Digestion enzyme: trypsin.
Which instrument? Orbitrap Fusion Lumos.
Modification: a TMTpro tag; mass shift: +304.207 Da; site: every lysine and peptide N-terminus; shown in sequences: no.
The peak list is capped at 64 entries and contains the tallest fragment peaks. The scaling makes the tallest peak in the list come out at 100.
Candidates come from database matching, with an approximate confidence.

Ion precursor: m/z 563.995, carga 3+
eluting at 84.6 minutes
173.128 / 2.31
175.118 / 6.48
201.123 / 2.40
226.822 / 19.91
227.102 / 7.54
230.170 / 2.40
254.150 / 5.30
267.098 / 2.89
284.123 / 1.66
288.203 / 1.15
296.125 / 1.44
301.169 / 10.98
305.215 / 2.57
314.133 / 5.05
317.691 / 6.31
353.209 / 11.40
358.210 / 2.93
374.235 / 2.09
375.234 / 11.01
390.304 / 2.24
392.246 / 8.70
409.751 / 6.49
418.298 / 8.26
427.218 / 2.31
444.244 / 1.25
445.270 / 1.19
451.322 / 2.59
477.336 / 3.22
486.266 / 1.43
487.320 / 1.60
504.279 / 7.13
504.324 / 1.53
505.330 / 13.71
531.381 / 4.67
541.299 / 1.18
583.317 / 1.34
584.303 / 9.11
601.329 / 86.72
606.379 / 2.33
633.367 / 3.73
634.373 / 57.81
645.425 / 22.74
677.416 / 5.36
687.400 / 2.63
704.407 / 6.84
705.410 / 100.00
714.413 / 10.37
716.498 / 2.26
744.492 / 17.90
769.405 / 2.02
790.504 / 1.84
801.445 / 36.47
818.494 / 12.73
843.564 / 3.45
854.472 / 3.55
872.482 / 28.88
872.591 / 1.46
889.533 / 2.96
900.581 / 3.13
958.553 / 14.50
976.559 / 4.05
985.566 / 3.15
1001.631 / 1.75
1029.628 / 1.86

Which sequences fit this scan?
* SIEALASLPESLR (99%)

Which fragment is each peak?
173.128: SL-28 internal; 175.118: y1; 201.123: SL internal; 227.102: PE internal; 288.203: y2; 296.125: PES-18 internal; 301.169: y5^2; 305.215: cleaved tag; 314.133: PES internal; 358.210: y3-17; 375.234: y3; 392.246: b1; 427.218: SLPE internal; 477.336: a2; 486.266: y4-18; 487.320: b2-18; 504.279: y4; 505.330: b2; 583.317: y5-18; 584.303: y5-17; 601.329: y5; 606.379: a3; 634.373: b3; 677.416: a4; 687.400: b4-18; 705.410: b4; 714.413: y6; 790.504: a5; 801.445: y7; 818.494: b5; 854.472: y8-18; 872.482: y8; 889.533: b6; 958.553: b7-18; 976.559: b7; 985.566: y9